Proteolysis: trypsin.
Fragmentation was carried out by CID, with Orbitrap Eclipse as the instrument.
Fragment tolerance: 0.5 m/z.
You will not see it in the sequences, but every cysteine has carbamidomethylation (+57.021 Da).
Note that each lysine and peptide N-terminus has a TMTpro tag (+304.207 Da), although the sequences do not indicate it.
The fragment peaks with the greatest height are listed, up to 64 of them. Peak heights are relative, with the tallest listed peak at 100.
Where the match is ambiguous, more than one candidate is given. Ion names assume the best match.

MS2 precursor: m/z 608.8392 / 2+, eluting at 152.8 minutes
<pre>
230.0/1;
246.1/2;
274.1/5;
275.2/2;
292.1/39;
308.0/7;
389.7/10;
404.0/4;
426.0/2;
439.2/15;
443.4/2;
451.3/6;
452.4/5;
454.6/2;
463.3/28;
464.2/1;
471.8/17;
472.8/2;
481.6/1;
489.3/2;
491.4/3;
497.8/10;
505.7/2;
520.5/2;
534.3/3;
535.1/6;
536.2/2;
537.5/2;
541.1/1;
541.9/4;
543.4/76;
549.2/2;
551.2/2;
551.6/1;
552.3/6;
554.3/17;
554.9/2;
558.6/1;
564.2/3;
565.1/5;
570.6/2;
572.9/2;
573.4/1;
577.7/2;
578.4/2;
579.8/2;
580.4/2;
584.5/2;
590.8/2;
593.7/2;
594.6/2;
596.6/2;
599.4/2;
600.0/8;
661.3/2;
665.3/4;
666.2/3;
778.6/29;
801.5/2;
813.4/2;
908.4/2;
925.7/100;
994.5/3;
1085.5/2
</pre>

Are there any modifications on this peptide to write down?
No, there is none to report.

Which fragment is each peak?
292.1 (y2 +CL) | 439.2 (y3 +F) | 552.3 (y4 +L) | 665.3 (b3 +VFN) | 778.6 (b4 +L) | 925.7 (b5 +F) | 1085.5 (b6 +C) | 274.1 (y2-H2O) | 600.0 (precursor-H2O^2+)

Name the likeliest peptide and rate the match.
1) VFNLFCL | 0.99